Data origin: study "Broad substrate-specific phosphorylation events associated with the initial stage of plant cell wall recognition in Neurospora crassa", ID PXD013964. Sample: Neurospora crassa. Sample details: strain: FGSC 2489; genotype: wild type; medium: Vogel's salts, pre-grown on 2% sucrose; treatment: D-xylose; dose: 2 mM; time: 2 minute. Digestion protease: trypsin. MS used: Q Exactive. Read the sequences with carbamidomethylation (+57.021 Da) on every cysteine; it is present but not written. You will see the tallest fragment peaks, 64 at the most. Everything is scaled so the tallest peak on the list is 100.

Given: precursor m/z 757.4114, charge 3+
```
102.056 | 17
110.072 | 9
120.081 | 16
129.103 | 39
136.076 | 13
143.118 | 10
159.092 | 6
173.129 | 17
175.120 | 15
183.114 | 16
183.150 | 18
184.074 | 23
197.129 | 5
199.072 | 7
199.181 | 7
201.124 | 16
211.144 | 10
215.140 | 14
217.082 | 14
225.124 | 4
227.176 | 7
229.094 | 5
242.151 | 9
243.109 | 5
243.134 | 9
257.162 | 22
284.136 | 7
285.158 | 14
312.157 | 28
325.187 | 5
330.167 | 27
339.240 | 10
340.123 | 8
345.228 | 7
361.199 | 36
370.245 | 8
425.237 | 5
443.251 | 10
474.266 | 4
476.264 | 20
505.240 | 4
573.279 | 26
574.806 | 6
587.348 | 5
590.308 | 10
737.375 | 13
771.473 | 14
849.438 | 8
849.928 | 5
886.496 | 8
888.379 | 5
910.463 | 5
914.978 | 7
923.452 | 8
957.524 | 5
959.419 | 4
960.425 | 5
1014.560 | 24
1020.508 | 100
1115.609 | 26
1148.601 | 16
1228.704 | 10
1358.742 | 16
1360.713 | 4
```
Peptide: LSELLQNNPIKPWFNPFGR (0.99)
PTMs: none
Theoretical neutral mass: 2269.2008 Da
Intensity explained: 65%
Neutral mass: 2269.212 Da
Fragment ions:
```
102.056 | 17 [immonium E]
110.072 | 9 [unassigned]
120.081 | 16 [immonium F]
129.103 | 39 [unassigned]
136.076 | 13 [unassigned]
143.118 | 10 [unassigned]
159.092 | 6 [immonium W]
173.129 | 17 [a2]
175.120 | 15 [y1]
183.114 | 16 [b2-18]
183.150 | 18 [internal PI-28]
184.074 | 23 [unassigned]
197.129 | 5 [unassigned]
199.072 | 7 [internal SE-18]
199.181 | 7 [internal LL-28]
201.124 | 16 [b2]
211.144 | 10 [internal PI]
215.140 | 14 [internal EL-28]
217.082 | 14 [internal SE]
225.124 | 4 [internal EL-18]
227.176 | 7 [internal LL]
229.094 | 5 [internal NN]
242.151 | 9 [internal LQ]
243.109 | 5 [internal QN]
243.134 | 9 [internal EL]
257.162 | 22 [unassigned]
284.136 | 7 [unassigned]
285.158 | 14 [unassigned]
312.157 | 28 [b3-18]
325.187 | 5 [internal NPI]
330.167 | 27 [b3]
339.240 | 10 [internal PIK]
340.123 | 8 [unassigned]
345.228 | 7 [unassigned]
361.199 | 36 [y3-18]
370.245 | 8 [unassigned]
425.237 | 5 [b4-18]
443.251 | 10 [b4]
474.266 | 4 [unassigned]
476.264 | 20 [y4]
505.240 | 4 [unassigned]
573.279 | 26 [y5-17]
574.806 | 6 [y9^2+]
587.348 | 5 [unassigned]
590.308 | 10 [y5]
737.375 | 13 [y6]
771.473 | 14 [unassigned]
849.438 | 8 [y14-17^2+]
849.928 | 5 [unassigned]
886.496 | 8 [unassigned]
888.379 | 5 [unassigned]
910.463 | 5 [unassigned]
914.978 | 7 [unassigned]
923.452 | 8 [y7]
957.524 | 5 [unassigned]
959.419 | 4 [unassigned]
960.425 | 5 [unassigned]
1014.560 | 24 [unassigned]
1020.508 | 100 [y8]
1115.609 | 26 [unassigned]
1148.601 | 16 [y9]
1228.704 | 10 [unassigned]
1358.742 | 16 [y11]
1360.713 | 4 [unassigned]
```